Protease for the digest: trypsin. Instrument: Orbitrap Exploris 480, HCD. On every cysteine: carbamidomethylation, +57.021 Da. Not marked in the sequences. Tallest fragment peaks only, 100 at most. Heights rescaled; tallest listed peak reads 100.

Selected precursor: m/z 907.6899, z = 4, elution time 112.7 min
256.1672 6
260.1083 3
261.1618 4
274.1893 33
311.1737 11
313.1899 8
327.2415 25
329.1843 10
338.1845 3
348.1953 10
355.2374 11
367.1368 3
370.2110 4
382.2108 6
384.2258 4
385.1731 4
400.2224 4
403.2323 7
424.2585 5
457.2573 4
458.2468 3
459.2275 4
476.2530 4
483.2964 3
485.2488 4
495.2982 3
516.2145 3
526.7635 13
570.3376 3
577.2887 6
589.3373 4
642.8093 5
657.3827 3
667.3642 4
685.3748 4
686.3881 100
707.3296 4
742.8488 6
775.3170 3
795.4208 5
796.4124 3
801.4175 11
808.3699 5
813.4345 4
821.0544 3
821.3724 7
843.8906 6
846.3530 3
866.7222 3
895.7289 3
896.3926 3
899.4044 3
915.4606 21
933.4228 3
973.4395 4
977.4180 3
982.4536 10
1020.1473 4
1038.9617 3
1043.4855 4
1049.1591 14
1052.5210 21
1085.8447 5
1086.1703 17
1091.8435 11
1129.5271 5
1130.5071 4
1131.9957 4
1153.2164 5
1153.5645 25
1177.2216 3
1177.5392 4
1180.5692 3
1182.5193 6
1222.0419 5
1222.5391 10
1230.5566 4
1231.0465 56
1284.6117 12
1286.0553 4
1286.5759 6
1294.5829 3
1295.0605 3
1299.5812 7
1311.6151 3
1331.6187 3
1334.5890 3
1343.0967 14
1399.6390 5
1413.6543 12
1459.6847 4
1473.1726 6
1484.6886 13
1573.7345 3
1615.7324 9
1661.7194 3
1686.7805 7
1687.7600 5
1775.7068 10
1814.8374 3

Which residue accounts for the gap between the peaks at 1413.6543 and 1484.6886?
A residue mass of 71.0371, that of alanine (A), matches the observed gap of 71.0343.

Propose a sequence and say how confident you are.
#1 VAAIQSIFISHPTGEMMQAMAEMTHNDPSVEVR | 0.99

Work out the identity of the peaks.
y2 (274.19); y3 (403.23); y5 (589.34); y6 (686.39); y7 (801.42); y8 (915.46); y9 (1052.52); y9++ (526.76); y10 (1153.56); y10++ (577.29); y11 (1284.61); y11++ (642.81); y12 (1413.65); y12++ (707.33); y13 (1484.69); y13++ (742.85); y14 (1615.73); y14++ (808.37); y15 (1686.78); y15++ (843.89); y16 (1814.84); y17++ (973.44); y18++ (1038.96); y20++ (1132.00); y21++ (1182.52); y22++ (1231.05); y23++ (1299.58); y23+++ (866.72); y24++ (1343.10); y24+++ (895.73); y25++ (1399.64); y25+++ (933.42); y26++ (1473.17); y26+++ (982.45); y27+++ (1020.15); y28+++ (1049.16); y29+++ (1091.84); y30+++ (1129.53); y31+++ (1153.22); b4 (355.24); b5 (483.30); y16-NH3++ (899.40); y22-H2O++ (1222.04); y22-NH3++ (1222.54); y24-NH3++ (1334.59); a4 (327.24); internal AAI (256.17); internal MQ (260.11); internal IF (261.16); internal IQS-H2O (311.17); internal AIQ (313.19); internal IQS (329.18); internal ISH (338.18); internal SIF (348.20); internal HND (367.14); internal AAIQ (384.23); internal PTGE (385.17); internal AIQS (400.22); internal QSIF (476.25); internal PTGEM (516.21)